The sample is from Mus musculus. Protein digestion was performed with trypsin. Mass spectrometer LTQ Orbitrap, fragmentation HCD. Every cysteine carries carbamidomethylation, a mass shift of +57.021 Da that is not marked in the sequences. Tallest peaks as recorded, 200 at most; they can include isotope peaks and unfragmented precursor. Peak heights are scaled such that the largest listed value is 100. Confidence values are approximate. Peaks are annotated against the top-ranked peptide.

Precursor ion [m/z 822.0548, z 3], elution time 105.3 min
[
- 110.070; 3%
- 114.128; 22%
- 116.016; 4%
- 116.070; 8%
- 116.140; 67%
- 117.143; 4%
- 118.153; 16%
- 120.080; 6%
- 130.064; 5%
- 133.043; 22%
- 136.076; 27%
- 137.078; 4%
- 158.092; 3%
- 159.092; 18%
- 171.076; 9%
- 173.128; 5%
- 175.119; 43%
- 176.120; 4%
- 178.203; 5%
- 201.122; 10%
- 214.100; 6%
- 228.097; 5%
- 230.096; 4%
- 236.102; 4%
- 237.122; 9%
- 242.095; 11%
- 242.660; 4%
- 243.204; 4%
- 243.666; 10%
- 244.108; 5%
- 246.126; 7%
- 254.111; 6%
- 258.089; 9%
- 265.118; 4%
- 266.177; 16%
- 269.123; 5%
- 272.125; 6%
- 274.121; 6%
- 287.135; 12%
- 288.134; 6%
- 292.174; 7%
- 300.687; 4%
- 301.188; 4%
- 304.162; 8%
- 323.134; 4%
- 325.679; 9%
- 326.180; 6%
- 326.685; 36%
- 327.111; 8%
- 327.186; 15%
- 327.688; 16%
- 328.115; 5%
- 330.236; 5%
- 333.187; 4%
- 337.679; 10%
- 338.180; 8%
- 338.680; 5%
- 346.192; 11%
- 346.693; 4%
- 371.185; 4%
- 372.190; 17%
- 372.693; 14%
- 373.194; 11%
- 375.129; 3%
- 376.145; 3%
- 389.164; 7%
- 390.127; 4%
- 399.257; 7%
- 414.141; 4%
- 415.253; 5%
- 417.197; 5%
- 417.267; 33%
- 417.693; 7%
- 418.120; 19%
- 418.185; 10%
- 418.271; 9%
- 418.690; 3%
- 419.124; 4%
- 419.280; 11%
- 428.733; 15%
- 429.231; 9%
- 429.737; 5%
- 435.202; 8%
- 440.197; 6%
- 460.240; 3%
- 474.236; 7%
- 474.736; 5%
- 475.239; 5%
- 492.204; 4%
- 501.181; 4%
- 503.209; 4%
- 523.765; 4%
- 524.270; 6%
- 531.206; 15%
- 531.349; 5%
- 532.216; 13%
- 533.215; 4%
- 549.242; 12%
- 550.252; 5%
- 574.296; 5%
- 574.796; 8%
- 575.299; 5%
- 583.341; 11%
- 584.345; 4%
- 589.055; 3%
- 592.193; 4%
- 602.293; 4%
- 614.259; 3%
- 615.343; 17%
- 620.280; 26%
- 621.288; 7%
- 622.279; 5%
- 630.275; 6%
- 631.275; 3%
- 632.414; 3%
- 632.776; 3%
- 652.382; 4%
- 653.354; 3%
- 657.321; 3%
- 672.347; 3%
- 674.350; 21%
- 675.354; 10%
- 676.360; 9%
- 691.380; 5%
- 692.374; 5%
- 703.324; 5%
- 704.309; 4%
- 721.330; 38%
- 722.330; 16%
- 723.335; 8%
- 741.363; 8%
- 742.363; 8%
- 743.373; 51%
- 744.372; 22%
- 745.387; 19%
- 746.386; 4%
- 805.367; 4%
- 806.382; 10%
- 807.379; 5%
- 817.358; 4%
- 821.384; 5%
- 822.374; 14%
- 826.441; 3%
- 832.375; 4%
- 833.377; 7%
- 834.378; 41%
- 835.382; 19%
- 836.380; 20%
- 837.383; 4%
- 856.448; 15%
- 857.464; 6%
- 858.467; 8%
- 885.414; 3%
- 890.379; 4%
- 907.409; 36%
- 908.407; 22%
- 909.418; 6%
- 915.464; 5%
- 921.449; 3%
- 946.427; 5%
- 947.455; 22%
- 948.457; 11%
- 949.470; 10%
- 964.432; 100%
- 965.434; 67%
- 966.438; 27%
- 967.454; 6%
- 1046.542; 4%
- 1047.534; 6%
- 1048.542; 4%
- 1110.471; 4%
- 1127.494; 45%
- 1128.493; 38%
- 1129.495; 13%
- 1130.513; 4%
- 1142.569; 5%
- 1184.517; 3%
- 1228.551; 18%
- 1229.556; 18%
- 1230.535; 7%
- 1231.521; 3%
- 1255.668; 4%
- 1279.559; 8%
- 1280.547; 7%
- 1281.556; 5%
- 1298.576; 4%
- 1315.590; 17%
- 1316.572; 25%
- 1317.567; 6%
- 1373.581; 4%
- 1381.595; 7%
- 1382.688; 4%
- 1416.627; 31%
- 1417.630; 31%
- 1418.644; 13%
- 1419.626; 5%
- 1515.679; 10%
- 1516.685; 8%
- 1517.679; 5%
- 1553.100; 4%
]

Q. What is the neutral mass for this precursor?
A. 2463.143 Da; that is (m/z − 1.00728) times 3.

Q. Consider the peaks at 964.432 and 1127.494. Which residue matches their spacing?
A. The difference is 163.062, which corresponds to tyrosine (Y), residue mass 163.063.

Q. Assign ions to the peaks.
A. 175.119 y1 +R, 304.162 y2 +E, 435.202 y3 +M, 549.242 y4 +N, 620.280 y5 +A, 721.330 y6 +T, 907.409 y7 +W, 964.432 y8 +G, 1127.494 y9 +Y, 1228.551 y10 +T, 1416.627 y12 +TS, 1515.679 y13 +V, 1110.471 y19(2+), 419.280 b4, 158.092 y1-17, 287.135 y2-17, 703.324 y6-18, 704.309 y6-17, 890.379 y7-17, 946.427 y8-18, 806.382 y14-17(2+), 118.153 a1, 272.125 internal-SSP, 373.194 internal-CIV, 418.120 internal-PCC, 474.236 internal-CIVT, 531.206 internal-PCCI, 630.275 internal-PCCIV, 133.043 imm C(cam), 136.076 imm Y, 159.092 imm W, 137.078 imm Y isotope, 621.288 y5 isotope, 631.275 internal-PCCIV isotope, 722.330 y6 isotope, 723.335 y6 2nd isotope, 908.407 y7 isotope, 909.418 y7 2nd isotope, 965.434 y8 isotope, 966.438 y8 2nd isotope, 1128.493 y9 isotope, 1129.495 y9 2nd isotope, 1229.556 y10 isotope, 1417.630 y12 isotope, 1418.644 y12 2nd isotope, 1516.685 y13 isotope, 1517.679 y13 2nd isotope

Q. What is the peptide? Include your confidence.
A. [+32.0564]-LVSSPCCIVTSTYGWTANMER - good, 90%

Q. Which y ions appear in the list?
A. y1, y2, y3, y4, y5, y6, y7, y8, y9, y10, y12, y13 and y19.

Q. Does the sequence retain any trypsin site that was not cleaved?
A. It has none.